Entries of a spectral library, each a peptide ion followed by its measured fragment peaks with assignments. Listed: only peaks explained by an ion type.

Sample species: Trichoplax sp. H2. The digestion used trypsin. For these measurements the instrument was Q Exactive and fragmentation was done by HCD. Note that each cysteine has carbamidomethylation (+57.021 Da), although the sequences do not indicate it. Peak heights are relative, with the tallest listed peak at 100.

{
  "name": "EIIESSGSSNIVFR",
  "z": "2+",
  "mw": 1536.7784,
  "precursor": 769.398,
  "mass_to_charge": [120.081,175.119,199.180,215.139,227.175,243.133,322.187,338.207,735.415,879.455,966.490,1053.520,1182.553],
  "rel": [34,17,30,68,13,100,12,7,9,9,10,46,33],
  "annotation": ["immonium F","y1","int(II-CO)","a2","int(II)","b2","y2","b3-H2O","y6","y8","y9","y10","y11"]
}
Confidence: secure, 99%

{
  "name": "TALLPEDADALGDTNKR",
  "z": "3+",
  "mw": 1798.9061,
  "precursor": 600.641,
  "mass_to_charge": [84.045,84.081,86.097,145.097,173.092,175.119,286.175,342.129,393.213,429.230,518.302,528.191,588.284,690.351,701.334,757.877,803.430,874.468,1060.537],
  "rel": [5,11,100,45,57,13,42,14,20,4,4,4,4,25,42,3,10,9,4],
  "annotation": ["immonium E-H2O","immonium K-NH3","immonium L/I","a2","b2","y1","b3","int(PED)","y7-H2O^2+","y8-NH3^2+","y4","int(PEDAD)","y11^2+","y6","y13^2+","y14^2+","y7","y8","y10"]
}
Confidence: secure, 99%

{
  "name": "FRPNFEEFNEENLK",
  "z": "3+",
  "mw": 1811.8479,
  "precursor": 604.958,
  "mass_to_charge": [84.045,84.081,86.097,87.056,102.055,120.081,122.090,129.102,130.086,147.112,200.139,228.133,260.197,262.118,287.150,304.175,374.242,485.268,515.272,632.315,662.335,746.365,791.389,920.418],
  "rel": [31,26,74,6,26,100,2,42,11,18,3,4,3,3,6,10,3,3,11,5,3,4,4,5],
  "annotation": ["immonium E-H2O","immonium K-NH3","immonium L/I","immonium N","immonium E","immonium F","y2-NH3^2+","y1-H2O","y1-NH3","y1","int(NL-CO)","int(NL)","y2","int(NF)","b2-NH3","b2","y3","y4-H2O","b4","y5","b5","y6","b6","b7"]
}
Confidence: secure, 99%

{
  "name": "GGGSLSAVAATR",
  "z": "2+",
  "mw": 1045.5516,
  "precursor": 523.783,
  "mass_to_charge": [74.061,86.097,87.056,115.050,145.097,172.071,173.092,173.128,175.119,183.112,201.123,231.108,241.093,259.104,276.165,347.203,354.176,418.240,517.310,588.347,675.378],
  "rel": [16,93,6,11,24,5,12,11,25,6,15,4,14,22,12,4,6,35,31,42,100],
  "annotation": ["immonium T","immonium L/I","a2","b2","int(AT-CO)","b3","int(AT)","int(SL-CO)","y1","int(SL-H2O)","int(SL)","a4","b4-H2O","b4","y2","y3","b5-H2O","y4","y5","y6","y7"]
}
Confidence: secure, 99%

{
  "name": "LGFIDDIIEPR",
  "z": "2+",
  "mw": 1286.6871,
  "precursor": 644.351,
  "mass_to_charge": [102.055,120.081,143.118,171.113,175.118,233.164,261.159,272.171,318.180,742.406,857.432,970.510],
  "rel": [8,100,8,10,12,12,8,44,24,7,33,24],
  "annotation": ["immonium E","immonium F","a2","b2","y1","int(FI-CO)","int(FI)","y2","b3","y6","y7","y8"]
}
Confidence: secure, 99%